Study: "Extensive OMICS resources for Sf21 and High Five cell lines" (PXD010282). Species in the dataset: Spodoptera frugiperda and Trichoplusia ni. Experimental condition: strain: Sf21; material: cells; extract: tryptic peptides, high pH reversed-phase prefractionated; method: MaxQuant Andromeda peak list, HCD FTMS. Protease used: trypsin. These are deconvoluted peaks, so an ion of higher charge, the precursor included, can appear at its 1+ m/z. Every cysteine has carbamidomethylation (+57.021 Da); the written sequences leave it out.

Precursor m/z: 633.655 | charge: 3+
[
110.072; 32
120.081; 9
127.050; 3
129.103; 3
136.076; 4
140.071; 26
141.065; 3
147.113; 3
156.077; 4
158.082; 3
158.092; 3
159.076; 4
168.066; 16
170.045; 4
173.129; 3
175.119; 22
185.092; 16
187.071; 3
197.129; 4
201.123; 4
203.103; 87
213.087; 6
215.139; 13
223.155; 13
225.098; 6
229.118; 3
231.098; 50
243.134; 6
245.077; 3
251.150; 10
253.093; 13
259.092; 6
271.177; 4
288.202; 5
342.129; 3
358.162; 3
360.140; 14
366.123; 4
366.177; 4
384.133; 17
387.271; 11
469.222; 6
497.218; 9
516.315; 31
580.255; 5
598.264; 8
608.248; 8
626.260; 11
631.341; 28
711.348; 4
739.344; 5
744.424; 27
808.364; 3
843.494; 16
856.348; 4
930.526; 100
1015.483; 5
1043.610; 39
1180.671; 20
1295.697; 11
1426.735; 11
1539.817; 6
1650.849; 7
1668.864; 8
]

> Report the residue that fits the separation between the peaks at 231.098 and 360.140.
The residue mass of glutamate (E) is 129.043, which matches the gap of 129.042.

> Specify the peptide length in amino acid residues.
Peptide length = 16 residues.

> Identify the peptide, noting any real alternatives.
TEEIMDHISVLDEVLR (prob. 0.99)

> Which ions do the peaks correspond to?
110.072 (Imm-H), 158.092 (y1-NH3), 173.129 (int(IS-CO)), 175.119 (y1), 201.123 (int(IS)), 203.103 (a2), 213.087 (b2-H2O), 215.139 (int(EI-CO)), 223.155 (int(HI-CO)), 225.098 (int(DH-CO)), 229.118 (int(LD)), 231.098 (b2), 243.134 (int(EI)), 245.077 (int(DE)), 251.150 (int(HI)), 253.093 (int(DH)), 259.092 (int(EE)), 271.177 (y2-NH3), 288.202 (y2), 342.129 (b3-H2O), 358.162 (int(LDE)), 360.140 (b3), 366.177 (int(DHI)), 384.133 (int(MDH)), 387.271 (y3), 497.218 (int(IMDH)), 516.315 (y4), 631.341 (y5), 744.424 (y6), 843.494 (y7), 856.348 (b7), 930.526 (y8), 1043.610 (y9), 1180.671 (y10), 1295.697 (y11), 1426.735 (y12), 1539.817 (y13), 1650.849 (y14-H2O), 1668.864 (y14)

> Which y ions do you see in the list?
y1, y2, y3, y4, y5, y6, y7, y8, y9, y10, y11, y12, y13 and y14.

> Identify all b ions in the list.
b2, b3 and b7.

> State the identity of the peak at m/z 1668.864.
Ion y14 is the peak at m/z 1668.864: the last 14 residues (EIMDHISVLDEVLR), charge 1+.